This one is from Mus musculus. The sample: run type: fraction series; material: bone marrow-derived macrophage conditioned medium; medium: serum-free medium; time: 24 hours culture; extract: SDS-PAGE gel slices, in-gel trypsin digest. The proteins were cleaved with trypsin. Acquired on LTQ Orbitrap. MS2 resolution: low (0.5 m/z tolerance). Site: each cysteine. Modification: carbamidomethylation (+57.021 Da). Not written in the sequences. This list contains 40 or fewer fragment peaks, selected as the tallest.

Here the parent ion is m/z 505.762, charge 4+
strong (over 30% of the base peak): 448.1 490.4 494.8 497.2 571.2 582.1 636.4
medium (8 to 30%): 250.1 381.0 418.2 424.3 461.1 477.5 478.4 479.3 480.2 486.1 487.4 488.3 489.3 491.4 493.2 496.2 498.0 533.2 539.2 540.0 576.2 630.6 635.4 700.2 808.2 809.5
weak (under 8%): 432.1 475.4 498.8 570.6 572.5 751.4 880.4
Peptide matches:
1. NYKSEEEFVHINNKLR, 99%
Mods: none | Chemical formula: C89H138N26O28 | Calculated monoisotopic mass: 2019.0174 Da | Matched intensity: 59% | Bonds covered: 9 of 15 | Protein match: Lysine--tRNA ligase (Kars1, Q99MN1) | Protein positions: 160-175 | Protein's organism: Mus musculus | Residues whose order the peaks leave open: H10-R16
Matched peaks: 636.4 y15+++, 582.1 y14+++, 497.2 y8++, 571.2 y9++, 448.1 y7++, 700.2 y11++, 539.2 y13+++, 381.0 y9+++, 635.4 y10++, 808.2 y13++, 493.2 b4, 250.1 a2, 424.3 y10+++, 751.4 b6, 475.4 b4-H2O, 880.4 b7